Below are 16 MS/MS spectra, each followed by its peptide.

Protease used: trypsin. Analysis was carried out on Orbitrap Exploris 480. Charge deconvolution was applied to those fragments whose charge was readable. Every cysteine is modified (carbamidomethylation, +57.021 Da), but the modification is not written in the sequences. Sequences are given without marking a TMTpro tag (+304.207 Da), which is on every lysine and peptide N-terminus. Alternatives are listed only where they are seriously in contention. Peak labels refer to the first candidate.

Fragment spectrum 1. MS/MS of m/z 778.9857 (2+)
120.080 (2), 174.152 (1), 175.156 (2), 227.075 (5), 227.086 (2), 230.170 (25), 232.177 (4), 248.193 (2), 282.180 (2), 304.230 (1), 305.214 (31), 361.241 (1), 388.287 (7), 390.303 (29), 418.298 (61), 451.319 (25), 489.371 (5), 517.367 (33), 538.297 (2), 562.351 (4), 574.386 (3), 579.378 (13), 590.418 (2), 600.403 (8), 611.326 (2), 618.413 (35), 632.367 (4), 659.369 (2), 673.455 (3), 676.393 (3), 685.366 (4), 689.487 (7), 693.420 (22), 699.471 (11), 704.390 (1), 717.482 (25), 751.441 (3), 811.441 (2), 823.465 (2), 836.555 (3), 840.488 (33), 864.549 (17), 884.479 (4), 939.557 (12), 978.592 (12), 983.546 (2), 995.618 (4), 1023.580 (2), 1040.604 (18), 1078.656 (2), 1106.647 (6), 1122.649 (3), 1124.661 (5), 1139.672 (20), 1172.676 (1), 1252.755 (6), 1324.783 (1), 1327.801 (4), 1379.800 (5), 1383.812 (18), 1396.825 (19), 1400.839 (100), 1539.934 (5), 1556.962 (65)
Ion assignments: [(451.32, "y1 +K"), (579.38, "y2 +Q"), (693.42, "y3 +N"), (840.49, "y4 +F"), (939.56, "y5 +V"), (1040.60, "y6 +T"), (1139.67, "y7 +V"), (418.30, "b1 +I"), (517.37, "b2 +V"), (618.41, "b3 +T"), (717.48, "b4 +V"), (864.55, "b5 +F"), (978.59, "b6 +N"), (1106.65, "b7 +Q"), (562.35, "y2-NH3"), (676.39, "y3-NH3"), (823.47, "y4-NH3"), (1023.58, "y6-NH3"), (1122.65, "y7-NH3"), (600.40, "b3-H2O"), (699.47, "b4-H2O"), (390.30, "a1"), (489.37, "a2"), (590.42, "a3"), (689.49, "a4"), (836.56, "a5"), (1078.66, "a7"), (1556.96, "precursor"), (120.08, "imm F"), (305.21, "intact tag")]
Call: IVTVFNQK, very high
Theoretical neutral mass: 1555.9583 Da | Error: -0.9 ppm | Share of listed intensity explained: 67% | Backbone bonds with an ion: 7 of 7 | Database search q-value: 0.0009 | Measured neutral mass: 1555.957 Da

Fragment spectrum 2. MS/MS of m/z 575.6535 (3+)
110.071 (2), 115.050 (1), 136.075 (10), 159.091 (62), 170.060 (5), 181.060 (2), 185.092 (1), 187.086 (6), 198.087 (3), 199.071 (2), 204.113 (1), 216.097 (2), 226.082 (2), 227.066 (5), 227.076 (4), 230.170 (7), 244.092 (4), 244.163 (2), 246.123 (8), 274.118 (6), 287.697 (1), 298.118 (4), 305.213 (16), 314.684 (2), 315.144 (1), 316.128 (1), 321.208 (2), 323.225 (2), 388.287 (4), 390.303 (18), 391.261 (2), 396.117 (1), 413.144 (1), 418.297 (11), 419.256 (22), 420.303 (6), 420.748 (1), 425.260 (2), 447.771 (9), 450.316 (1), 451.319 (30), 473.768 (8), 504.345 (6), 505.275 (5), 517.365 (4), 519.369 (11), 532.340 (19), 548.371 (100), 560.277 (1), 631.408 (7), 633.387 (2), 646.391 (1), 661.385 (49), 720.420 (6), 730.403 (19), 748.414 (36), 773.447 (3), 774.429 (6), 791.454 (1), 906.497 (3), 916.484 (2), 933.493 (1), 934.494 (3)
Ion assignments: [(451.32, "y1 +K"), (548.37, "y2 +P"), (791.45, "y4 +QD"), (419.26, "b1 +N"), (532.34, "b2 +I"), (661.39, "b3 +E"), (748.41, "b4 +S"), (934.49, "b5 +W"), (773.45, "y4-H2O"), (774.43, "y4-NH3"), (730.40, "b4-H2O"), (916.48, "b5-H2O"), (391.26, "a1"), (504.35, "a2"), (633.39, "a3"), (720.42, "a4"), (906.50, "a5"), (216.10, "internal QD-CO"), (244.09, "internal QD"), (246.12, "internal SW-CO"), (274.12, "internal SW"), (315.14, "internal WQ"), (159.09, "imm W"), (305.21, "intact tag")]
Call: NIESWQDPK, very high
Theoretical neutral mass: 1723.9390 Da | Error: -0.2 ppm | Share of listed intensity explained: 72% | Backbone bonds with an ion: 7 of 8 | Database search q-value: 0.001 | Measured neutral mass: 1723.939 Da

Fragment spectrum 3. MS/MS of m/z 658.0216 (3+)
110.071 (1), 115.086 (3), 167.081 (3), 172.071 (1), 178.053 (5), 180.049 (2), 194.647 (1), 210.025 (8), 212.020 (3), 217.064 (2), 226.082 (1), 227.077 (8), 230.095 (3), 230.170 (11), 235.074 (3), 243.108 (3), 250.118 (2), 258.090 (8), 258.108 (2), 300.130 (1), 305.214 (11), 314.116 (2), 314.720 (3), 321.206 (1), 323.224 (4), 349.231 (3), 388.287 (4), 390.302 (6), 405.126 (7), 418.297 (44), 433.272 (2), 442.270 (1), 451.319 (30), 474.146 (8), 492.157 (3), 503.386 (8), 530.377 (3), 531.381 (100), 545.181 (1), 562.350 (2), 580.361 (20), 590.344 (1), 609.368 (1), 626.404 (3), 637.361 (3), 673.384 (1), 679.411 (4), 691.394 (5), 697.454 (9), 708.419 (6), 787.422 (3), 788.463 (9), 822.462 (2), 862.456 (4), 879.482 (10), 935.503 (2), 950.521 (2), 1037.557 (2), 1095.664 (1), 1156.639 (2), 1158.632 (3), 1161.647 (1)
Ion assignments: [(451.32, "y1 +K"), (580.36, "y2 +E"), (708.42, "y3 +Q"), (822.46, "y4 +N"), (879.48, "y5 +G"), (950.52, "y6 +A"), (1037.56, "y7 +S"), (418.30, "b1 +L"), (531.38, "b2 +I"), (788.46, "b4 +PC"), (935.50, "b5 +M(+15.99)"), (562.35, "y2-H2O"), (691.39, "y3-NH3"), (862.46, "y5-NH3"), (390.30, "a1"), (503.39, "a2"), (172.07, "internal GN"), (217.06, "internal M(+15.99)S-H2O"), (230.10, "internal PC-CO"), (235.07, "internal M(+15.99)S"), (243.11, "internal NQ"), (258.09, "internal PC"), (258.11, "internal QE"), (300.13, "internal GNQ"), (405.13, "internal PCM(+15.99)"), (492.16, "internal PCM(+15.99)S"), (305.21, "intact tag")]
Call: LIPCM(+15.99)SAGNQEK, very high
Theoretical neutral mass: 1971.0415 Da | Error: +0.8 ppm | Share of listed intensity explained: 72% | Backbone bonds with an ion: 10 of 11 | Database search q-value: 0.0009 | Measured neutral mass: 1971.043 Da

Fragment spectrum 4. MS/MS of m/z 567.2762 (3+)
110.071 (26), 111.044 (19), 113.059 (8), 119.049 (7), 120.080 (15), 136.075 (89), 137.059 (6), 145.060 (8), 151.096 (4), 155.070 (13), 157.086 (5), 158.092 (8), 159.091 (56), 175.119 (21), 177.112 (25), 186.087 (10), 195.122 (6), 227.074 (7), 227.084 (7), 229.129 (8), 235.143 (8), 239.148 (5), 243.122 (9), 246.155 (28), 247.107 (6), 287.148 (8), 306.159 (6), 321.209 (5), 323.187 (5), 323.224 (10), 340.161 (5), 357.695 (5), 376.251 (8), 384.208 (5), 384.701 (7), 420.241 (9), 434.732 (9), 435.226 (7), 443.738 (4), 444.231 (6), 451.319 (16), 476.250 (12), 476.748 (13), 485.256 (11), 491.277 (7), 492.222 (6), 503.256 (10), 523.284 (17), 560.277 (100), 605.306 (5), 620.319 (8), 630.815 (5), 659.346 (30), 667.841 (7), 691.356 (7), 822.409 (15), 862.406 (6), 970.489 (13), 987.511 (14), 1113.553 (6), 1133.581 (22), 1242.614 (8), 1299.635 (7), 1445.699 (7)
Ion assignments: [(175.12, "y1 +R"), (306.16, "y2 +M"), (492.22, "y4 +GE"), (605.31, "y5 +L"), (862.41, "y7 +QE"), (376.25, "b1 +A"), (523.28, "b2 +M(+15.99)"), (158.09, "y1-NH3"), (691.36, "b3-H2O"), (159.09, "imm W")]
Call: AM(+15.99)WEQELGEMR, very high
Theoretical neutral mass: 1698.8030 Da | Error: +2.2 ppm | Share of listed intensity explained: 17% | Backbone bonds with an ion: 7 of 10 | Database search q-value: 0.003 | Measured neutral mass: 1698.807 Da

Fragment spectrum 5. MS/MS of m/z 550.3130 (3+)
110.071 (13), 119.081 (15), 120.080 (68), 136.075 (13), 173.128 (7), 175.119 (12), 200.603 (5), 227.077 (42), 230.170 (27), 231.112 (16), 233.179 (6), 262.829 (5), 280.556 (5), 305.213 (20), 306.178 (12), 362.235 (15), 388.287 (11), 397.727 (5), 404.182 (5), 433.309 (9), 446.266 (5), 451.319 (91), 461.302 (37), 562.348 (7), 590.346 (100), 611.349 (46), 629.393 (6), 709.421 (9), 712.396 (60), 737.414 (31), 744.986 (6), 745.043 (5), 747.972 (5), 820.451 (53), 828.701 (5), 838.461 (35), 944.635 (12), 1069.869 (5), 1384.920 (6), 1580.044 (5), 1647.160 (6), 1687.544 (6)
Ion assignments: [(451.32, "y1 +K"), (611.35, "y2 +C"), (306.18, "y2(2+)"), (712.40, "y3 +T"), (362.24, "b1 +G"), (461.30, "b2 +V"), (590.35, "b3 +E"), (737.41, "b4 +F"), (838.46, "b5 +T"), (397.73, "y4-NH3(2+)"), (820.45, "b5-H2O"), (433.31, "a2"), (562.35, "a3"), (709.42, "a4"), (120.08, "imm F"), (305.21, "intact tag")]
Call: GVEFTVTCK, very high
Theoretical neutral mass: 1647.9151 Da | Error: +1.2 ppm | Share of listed intensity explained: 70% | Backbone bonds with an ion: 8 of 8 | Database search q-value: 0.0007 | Measured neutral mass: 1647.917 Da

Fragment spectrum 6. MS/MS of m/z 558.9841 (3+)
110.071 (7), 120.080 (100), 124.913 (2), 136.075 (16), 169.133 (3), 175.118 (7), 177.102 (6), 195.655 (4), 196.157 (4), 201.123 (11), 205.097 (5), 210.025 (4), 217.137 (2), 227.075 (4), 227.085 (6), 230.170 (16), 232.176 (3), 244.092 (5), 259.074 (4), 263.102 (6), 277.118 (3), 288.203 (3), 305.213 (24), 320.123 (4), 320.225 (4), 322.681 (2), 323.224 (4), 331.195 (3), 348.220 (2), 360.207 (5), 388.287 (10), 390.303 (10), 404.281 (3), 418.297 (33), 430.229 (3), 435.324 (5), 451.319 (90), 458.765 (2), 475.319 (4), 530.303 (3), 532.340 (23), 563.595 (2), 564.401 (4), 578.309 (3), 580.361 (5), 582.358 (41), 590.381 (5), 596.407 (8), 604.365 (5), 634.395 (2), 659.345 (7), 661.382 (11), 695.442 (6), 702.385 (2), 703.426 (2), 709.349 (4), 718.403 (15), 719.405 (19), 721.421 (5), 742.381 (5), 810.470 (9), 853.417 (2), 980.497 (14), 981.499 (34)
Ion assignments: [(451.32, "y1 +K"), (582.36, "y2 +M"), (695.44, "y3 +L"), (810.47, "y4 +D"), (418.30, "b1 +I"), (532.34, "b2 +N"), (661.38, "b3 +E"), (718.40, "b4 +G"), (980.50, "b6 +FD"), (390.30, "a1"), (177.10, "internal GF-CO"), (205.10, "internal GF"), (244.09, "internal NE"), (263.10, "internal FD"), (320.12, "internal GFD"), (120.08, "imm F"), (305.21, "intact tag")]
Call: INEGFDLMK, very high
Theoretical neutral mass: 1673.9308 Da | Error: -0.2 ppm | Share of listed intensity explained: 60% | Backbone bonds with an ion: 8 of 8 | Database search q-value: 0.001 | Measured neutral mass: 1673.930 Da

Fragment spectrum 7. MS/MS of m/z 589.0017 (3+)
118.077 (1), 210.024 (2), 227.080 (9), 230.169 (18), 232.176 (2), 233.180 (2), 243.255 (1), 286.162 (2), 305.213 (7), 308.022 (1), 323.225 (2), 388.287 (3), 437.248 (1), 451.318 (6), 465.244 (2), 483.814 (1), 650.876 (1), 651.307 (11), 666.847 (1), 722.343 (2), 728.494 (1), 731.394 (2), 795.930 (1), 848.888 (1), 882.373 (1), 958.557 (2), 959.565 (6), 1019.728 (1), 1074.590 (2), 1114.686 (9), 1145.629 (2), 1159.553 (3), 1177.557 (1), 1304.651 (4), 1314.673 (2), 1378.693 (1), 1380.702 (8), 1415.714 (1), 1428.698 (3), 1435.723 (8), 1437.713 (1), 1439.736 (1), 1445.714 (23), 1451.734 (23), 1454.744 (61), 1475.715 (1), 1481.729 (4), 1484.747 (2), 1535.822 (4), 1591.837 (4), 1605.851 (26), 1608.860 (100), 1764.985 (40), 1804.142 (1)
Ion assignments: [(451.32, "y1 +K"), (1114.69, "y4 +ACK"), (650.88, "y6(2+) +AD"), (465.24, "b1 +C"), (651.31, "b3 +AD"), (722.34, "b4 +A"), (882.37, "b5 +C"), (1314.67, "b6 +K"), (437.25, "a1"), (1764.99, "precursor"), (305.21, "intact tag")]
Call: CADACKK, high
Theoretical neutral mass: 1763.9844 Da | Error: -0.6 ppm | Share of listed intensity explained: 19% | Backbone bonds with an ion: 5 of 6 | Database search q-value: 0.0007 | Measured neutral mass: 1763.983 Da

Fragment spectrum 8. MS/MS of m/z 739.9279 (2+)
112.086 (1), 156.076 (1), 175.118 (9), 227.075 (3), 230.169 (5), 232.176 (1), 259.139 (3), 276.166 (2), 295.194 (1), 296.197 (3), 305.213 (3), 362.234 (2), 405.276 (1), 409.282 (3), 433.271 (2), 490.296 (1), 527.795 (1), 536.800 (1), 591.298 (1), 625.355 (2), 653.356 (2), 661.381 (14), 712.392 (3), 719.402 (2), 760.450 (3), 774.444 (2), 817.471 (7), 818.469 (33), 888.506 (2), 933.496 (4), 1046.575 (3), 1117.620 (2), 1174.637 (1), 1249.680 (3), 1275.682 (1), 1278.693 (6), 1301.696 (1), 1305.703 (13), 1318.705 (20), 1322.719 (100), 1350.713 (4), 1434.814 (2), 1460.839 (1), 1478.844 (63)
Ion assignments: [(175.12, "y1 +R"), (276.17, "y2 +T"), (490.30, "y4 +TI"), (719.40, "y7 +GAT"), (818.47, "y8 +V"), (933.50, "y9 +D"), (1046.58, "y10 +L"), (1117.62, "y11 +A"), (362.23, "b1 +G"), (433.27, "b2 +A"), (661.38, "b4 +LD"), (760.45, "b5 +V"), (817.47, "b6 +G"), (888.51, "b7 +A"), (259.14, "y2-NH3"), (405.28, "a2"), (1478.84, "precursor"), (112.09, "imm R-NH3"), (305.21, "intact tag")]
Call: GALDVGATTITR, very high
Theoretical neutral mass: 1477.8425 Da | Error: -0.8 ppm | Share of listed intensity explained: 46% | Backbone bonds with an ion: 10 of 11 | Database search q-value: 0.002 | Measured neutral mass: 1477.841 Da

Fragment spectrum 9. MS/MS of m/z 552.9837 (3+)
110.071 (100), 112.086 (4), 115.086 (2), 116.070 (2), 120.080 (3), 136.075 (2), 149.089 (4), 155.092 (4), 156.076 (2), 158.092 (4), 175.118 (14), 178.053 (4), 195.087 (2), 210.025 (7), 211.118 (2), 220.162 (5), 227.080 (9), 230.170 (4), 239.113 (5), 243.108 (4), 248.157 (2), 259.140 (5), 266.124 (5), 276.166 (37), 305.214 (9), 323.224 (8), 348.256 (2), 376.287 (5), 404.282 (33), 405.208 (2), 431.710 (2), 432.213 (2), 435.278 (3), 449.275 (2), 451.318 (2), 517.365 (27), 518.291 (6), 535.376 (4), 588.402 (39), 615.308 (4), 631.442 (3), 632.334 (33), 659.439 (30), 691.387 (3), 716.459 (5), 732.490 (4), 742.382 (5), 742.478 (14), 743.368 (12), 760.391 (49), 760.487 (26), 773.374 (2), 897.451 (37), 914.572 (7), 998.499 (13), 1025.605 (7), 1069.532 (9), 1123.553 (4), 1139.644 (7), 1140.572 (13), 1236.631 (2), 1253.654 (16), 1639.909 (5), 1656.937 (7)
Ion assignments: [(175.12, "y1 +R"), (276.17, "y2 +T"), (405.21, "y3 +E"), (518.29, "y4 +L"), (632.33, "y5 +N"), (760.39, "y6 +Q"), (897.45, "y7 +H"), (998.50, "y8 +T"), (1069.53, "y9 +A"), (1140.57, "y10 +A"), (1253.65, "y11 +I"), (404.28, "b1 +V"), (517.37, "b2 +I"), (588.40, "b3 +A"), (659.44, "b4 +A"), (760.49, "b5 +T"), (449.28, "b6(2+) +H"), (1025.61, "b7 +Q"), (1139.64, "b8 +N"), (691.39, "b10(2+) +LE"), (158.09, "y1-NH3"), (259.14, "y2-NH3"), (615.31, "y5-NH3"), (742.38, "y6-H2O"), (743.37, "y6-NH3"), (1123.55, "y10-NH3"), (1236.63, "y11-NH3"), (742.48, "b5-H2O"), (376.29, "a1"), (631.44, "a4"), (732.49, "a5"), (1656.94, "precursor"), (211.12, "internal TH-CO"), (239.11, "internal TH"), (243.11, "internal QN"), (266.12, "internal HQ"), (110.07, "imm H"), (112.09, "imm R-NH3"), (305.21, "intact tag")]
Call: VIAATHQNLETR, very high
Theoretical neutral mass: 1655.9280 Da | Error: +0.8 ppm | Share of listed intensity explained: 86% | Backbone bonds with an ion: 11 of 11 | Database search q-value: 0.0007 | Measured neutral mass: 1655.929 Da

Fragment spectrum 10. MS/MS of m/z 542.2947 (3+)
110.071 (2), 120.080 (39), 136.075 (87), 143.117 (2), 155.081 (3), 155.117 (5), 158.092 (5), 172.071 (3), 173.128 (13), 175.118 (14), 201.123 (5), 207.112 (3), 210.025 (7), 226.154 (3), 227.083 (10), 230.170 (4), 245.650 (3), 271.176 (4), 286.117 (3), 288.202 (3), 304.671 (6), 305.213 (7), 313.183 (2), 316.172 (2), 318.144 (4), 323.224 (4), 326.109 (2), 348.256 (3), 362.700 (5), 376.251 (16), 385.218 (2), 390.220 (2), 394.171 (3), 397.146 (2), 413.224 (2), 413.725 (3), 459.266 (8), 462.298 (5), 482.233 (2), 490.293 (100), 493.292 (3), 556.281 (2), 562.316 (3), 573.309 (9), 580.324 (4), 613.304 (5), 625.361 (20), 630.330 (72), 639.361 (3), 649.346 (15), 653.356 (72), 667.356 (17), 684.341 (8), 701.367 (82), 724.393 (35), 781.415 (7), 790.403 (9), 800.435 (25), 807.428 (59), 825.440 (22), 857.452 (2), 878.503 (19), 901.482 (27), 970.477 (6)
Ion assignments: [(175.12, "y1 +R"), (288.20, "y2 +L"), (459.27, "y4 +GN"), (573.31, "y5 +N"), (630.33, "y6 +G"), (701.37, "y7 +A"), (800.44, "y8 +V"), (901.48, "y9 +T"), (376.25, "b1 +A"), (490.29, "b2 +N"), (653.36, "b3 +Y"), (724.39, "b4 +A"), (825.44, "b5 +T"), (158.09, "y1-NH3"), (271.18, "y2-NH3"), (385.22, "y3-NH3"), (556.28, "y5-NH3"), (613.30, "y6-NH3"), (684.34, "y7-NH3"), (807.43, "b5-H2O"), (348.26, "a1"), (462.30, "a2"), (625.36, "a3"), (172.07, "internal GN"), (173.13, "internal TV-CO"), (201.12, "internal TV"), (136.08, "imm Y"), (305.21, "intact tag")]
Call: ANYATVAGNGNLR, very high
Theoretical neutral mass: 1623.8654 Da | Error: -1.9 ppm | Share of listed intensity explained: 77% | Backbone bonds with an ion: 11 of 12 | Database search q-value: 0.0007 | Measured neutral mass: 1623.862 Da

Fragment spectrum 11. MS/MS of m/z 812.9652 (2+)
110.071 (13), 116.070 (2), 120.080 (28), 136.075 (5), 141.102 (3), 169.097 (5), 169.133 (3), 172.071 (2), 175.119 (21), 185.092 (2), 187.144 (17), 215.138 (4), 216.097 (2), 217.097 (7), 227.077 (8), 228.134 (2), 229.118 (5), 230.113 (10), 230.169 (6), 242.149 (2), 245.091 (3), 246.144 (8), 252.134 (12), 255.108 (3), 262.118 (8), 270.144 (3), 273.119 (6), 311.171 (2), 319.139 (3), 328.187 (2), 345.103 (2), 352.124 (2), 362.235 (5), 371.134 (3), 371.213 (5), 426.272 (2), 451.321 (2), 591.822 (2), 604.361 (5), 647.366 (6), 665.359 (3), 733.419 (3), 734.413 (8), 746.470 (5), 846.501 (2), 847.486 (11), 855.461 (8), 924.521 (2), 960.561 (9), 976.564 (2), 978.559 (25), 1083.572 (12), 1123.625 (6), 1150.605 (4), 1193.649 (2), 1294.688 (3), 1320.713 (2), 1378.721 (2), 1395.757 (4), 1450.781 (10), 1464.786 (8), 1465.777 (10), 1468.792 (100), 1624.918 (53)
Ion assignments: [(175.12, "y1 +R"), (665.36, "y5"), (978.56, "y8 +SLI"), (1150.61, "y10 +GD"), (362.24, "b1 +G"), (647.37, "b4 +IGD"), (847.49, "b6 +SL"), (960.56, "b7 +I"), (1123.63, "b8 +Y"), (273.12, "y2-NH3"), (1624.92, "precursor"), (328.19, "internal LVD"), (136.08, "imm Y")]
Call: GIGDSLIYLVDR, very high
Theoretical neutral mass: 1623.9157 Da | Error: +0.1 ppm | Share of listed intensity explained: 30% | Backbone bonds with an ion: 7 of 11 | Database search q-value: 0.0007 | Measured neutral mass: 1623.916 Da

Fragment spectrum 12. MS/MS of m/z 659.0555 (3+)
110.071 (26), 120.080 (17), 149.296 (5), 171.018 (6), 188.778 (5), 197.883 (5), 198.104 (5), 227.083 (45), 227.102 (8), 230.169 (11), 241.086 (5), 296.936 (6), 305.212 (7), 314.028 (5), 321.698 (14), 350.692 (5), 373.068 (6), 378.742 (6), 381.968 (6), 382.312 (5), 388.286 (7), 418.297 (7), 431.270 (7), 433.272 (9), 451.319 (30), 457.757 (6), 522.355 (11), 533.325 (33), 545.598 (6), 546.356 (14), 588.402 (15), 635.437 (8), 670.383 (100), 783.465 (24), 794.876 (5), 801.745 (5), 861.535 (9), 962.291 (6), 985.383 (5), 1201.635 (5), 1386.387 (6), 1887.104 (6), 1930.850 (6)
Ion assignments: [(451.32, "y1 +K"), (522.36, "y2 +A"), (635.44, "y3 +L"), (861.54, "y5 +PE"), (431.27, "y5(2+)"), (418.30, "b1 +I"), (533.33, "b2 +D"), (670.38, "b3 +H"), (783.47, "b4 +I"), (457.76, "b5(2+) +M"), (227.10, "internal PE"), (110.07, "imm H"), (305.21, "intact tag")]
Call: IDHIMLSPELAK, very high
Theoretical neutral mass: 1974.1469 Da | Error: -1.1 ppm | Share of listed intensity explained: 52% | Backbone bonds with an ion: 9 of 11 | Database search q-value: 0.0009 | Measured neutral mass: 1974.145 Da

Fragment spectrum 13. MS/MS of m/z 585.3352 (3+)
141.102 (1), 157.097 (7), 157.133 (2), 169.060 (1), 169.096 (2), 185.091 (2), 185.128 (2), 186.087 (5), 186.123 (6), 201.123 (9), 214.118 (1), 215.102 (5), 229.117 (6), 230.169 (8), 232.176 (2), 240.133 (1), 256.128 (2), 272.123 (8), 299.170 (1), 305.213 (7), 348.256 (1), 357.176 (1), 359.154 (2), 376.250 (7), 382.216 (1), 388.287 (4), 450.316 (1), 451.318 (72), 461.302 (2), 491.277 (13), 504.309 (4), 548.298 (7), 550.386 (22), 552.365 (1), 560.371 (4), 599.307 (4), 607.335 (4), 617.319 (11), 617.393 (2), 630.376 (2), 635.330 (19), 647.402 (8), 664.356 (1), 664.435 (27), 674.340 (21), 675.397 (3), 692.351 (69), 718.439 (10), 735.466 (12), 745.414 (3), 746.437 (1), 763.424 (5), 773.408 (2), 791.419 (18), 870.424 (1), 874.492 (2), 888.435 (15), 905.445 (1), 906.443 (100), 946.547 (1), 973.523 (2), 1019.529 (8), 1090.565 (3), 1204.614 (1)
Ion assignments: [(451.32, "y1 +K"), (550.39, "y2 +V"), (664.44, "y3 +N"), (735.47, "y4 +A"), (376.25, "b1 +A"), (491.28, "b2 +D"), (548.30, "b3 +G"), (635.33, "b4 +S"), (692.35, "b5 +G"), (791.42, "b6 +V"), (906.44, "b7 +D"), (1019.53, "b8 +L"), (1090.57, "b9 +A"), (1204.61, "b10 +N"), (647.40, "y3-NH3"), (718.44, "y4-NH3"), (946.55, "y6-NH3"), (617.32, "b4-H2O"), (674.34, "b5-H2O"), (773.41, "b6-H2O"), (888.44, "b7-H2O"), (348.26, "a1"), (607.34, "a4"), (664.36, "a5"), (763.42, "a6"), (157.10, "internal GV"), (157.13, "internal LA-CO"), (185.13, "internal LA"), (186.09, "internal AN"), (186.12, "internal NV-CO"), (201.12, "internal DL-CO"), (214.12, "internal NV"), (215.10, "internal VD"), (229.12, "internal DL"), (272.12, "internal GVD"), (299.17, "internal LAN"), (359.15, "internal SGVD"), (305.21, "intact tag")]
Call: ADGSGVDLANVK, very high
Theoretical neutral mass: 1752.9867 Da | Error: -1.7 ppm | Share of listed intensity explained: 90% | Backbone bonds with an ion: 11 of 11 | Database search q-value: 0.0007 | Measured neutral mass: 1752.984 Da

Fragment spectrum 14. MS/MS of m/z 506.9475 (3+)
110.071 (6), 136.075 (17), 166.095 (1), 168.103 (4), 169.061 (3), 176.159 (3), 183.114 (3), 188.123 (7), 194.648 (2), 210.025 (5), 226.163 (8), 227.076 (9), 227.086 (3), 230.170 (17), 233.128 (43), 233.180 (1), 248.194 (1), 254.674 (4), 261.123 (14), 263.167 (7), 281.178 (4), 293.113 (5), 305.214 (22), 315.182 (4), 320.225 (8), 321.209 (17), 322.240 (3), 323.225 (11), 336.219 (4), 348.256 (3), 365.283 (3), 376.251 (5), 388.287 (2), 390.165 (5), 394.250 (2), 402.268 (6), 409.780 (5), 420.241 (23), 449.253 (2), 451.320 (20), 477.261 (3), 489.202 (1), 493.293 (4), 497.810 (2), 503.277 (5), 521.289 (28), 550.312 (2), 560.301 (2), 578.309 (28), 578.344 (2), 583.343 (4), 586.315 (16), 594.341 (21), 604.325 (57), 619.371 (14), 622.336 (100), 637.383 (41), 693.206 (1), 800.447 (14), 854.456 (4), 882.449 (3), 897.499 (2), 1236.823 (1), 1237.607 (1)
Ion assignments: [(451.32, "y1 +K"), (226.16, "y1(2+)"), (254.67, "y2(2+) +G"), (637.38, "y3 +E"), (800.45, "y4 +Y"), (897.50, "y5 +P"), (449.25, "y5(2+)"), (420.24, "b1 +D"), (521.29, "b2 +T"), (622.34, "b3 +T"), (882.45, "b5 +PY"), (619.37, "y3-H2O"), (503.28, "b2-H2O"), (604.33, "b3-H2O"), (493.29, "a2"), (594.34, "a3"), (854.46, "a5"), (233.13, "internal PY-CO"), (261.12, "internal PY"), (293.11, "internal YE"), (390.17, "internal PYE"), (136.08, "imm Y"), (305.21, "intact tag")]
Call: DTTPYEGK, very high
Theoretical neutral mass: 1517.8223 Da | Error: -1.1 ppm | Share of listed intensity explained: 68% | Backbone bonds with an ion: 7 of 7 | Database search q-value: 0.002 | Measured neutral mass: 1517.821 Da

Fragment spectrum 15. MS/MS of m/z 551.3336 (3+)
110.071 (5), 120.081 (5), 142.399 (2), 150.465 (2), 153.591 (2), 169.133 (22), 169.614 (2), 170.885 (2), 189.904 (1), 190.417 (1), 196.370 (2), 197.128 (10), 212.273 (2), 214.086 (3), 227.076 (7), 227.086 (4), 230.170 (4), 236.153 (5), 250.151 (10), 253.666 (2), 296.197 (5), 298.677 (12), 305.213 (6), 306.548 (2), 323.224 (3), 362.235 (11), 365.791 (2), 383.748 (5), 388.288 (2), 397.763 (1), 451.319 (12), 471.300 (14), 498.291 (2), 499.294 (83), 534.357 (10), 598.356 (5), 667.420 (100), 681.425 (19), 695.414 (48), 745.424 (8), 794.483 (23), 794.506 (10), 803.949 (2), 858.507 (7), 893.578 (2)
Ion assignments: [(451.32, "y1 +K"), (598.36, "y2 +M(+15.99)"), (745.42, "y3 +F"), (858.51, "y4 +L"), (362.24, "b1 +G"), (499.29, "b2 +H"), (250.15, "b2(2+)"), (298.68, "b3(2+) +P"), (695.41, "b4 +V"), (794.48, "b5 +V"), (534.36, "y2-CH4SO"), (681.43, "y3-CH4SO"), (794.51, "y4-CH4SO"), (893.58, "y5-CH4SO"), (471.30, "a2"), (667.42, "a4"), (169.13, "internal PV-CO"), (197.13, "internal PV"), (296.20, "internal PVV"), (110.07, "imm H"), (120.08, "imm F"), (305.21, "intact tag")]
Call: GHPVVLFM(+15.99)K, very high
Theoretical neutral mass: 1650.9777 Da | Error: +0.8 ppm | Share of listed intensity explained: 88% | Backbone bonds with an ion: 8 of 8 | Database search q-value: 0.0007 | Measured neutral mass: 1650.979 Da

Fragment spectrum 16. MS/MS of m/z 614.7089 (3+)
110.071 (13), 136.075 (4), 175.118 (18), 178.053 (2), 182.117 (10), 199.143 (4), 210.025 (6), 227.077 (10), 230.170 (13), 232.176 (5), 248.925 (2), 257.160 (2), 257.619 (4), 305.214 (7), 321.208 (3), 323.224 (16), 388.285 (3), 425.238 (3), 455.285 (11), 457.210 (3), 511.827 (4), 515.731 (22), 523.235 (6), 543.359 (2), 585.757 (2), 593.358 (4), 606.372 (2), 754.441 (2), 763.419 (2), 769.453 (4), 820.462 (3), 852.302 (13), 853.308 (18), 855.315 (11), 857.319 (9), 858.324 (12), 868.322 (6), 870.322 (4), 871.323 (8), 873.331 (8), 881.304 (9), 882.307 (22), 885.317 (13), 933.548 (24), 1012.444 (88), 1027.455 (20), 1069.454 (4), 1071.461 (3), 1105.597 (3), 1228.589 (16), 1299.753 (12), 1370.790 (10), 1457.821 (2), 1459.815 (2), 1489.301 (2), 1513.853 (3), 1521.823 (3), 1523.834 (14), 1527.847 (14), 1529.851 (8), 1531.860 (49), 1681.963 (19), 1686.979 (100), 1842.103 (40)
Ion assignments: [(175.12, "y1 +R"), (543.36, "y5"), (820.46, "y7 +YN"), (933.55, "y8 +I"), (1105.60, "y10 +GD"), (455.29, "b3(2+) +KGD"), (511.83, "b4(2+) +I"), (593.36, "b5(2+) +Y"), (1299.75, "b6 +N"), (1370.79, "b7 +A"), (257.16, "y2-NH3"), (1842.10, "precursor"), (136.08, "imm Y"), (305.21, "intact tag")]
Call: KGDIYNAVVVR, high
Theoretical neutral mass: 1841.1020 Da | Error: +1.5 ppm | Share of listed intensity explained: 19% | Backbone bonds with an ion: 7 of 10 | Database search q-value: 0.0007 | Measured neutral mass: 1841.105 Da